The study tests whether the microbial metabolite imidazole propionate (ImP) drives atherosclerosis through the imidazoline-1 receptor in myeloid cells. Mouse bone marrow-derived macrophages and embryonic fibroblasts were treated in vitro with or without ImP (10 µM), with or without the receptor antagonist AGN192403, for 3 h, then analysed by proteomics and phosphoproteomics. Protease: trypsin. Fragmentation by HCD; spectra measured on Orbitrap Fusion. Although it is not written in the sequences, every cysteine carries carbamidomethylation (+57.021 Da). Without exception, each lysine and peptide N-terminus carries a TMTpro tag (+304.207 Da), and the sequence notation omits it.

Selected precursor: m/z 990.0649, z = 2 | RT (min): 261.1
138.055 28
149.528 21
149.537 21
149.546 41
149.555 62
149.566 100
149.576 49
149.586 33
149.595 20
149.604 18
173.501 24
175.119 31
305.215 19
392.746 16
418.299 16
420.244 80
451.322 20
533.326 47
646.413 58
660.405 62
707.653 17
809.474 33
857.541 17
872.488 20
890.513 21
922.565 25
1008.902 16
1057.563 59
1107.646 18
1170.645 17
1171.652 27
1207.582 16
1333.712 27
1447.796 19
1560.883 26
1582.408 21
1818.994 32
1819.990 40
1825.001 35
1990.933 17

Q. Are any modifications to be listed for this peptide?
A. The answer is no.

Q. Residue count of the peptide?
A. Its length is 16 residues.

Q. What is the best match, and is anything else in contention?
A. DIIYIGGAPDVATLTR [99%]

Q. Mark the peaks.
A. b1 = 420.244, y6 = 660.405, y11 = 1057.563, b3 = 646.413, b2 = 533.326, b4 = 809.474, y1 = 175.119, y13 = 1333.712, b5 = 922.565, y8 = 872.488, cleaved tag = 305.215, b8 = 1107.646, y12 = 1170.645

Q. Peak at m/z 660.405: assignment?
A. The ion y6 accounts for m/z 660.405: the last 6 residues (VATLTR), charge 1+.

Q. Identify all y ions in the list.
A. y1, y6, y8, y11, y12 and y13.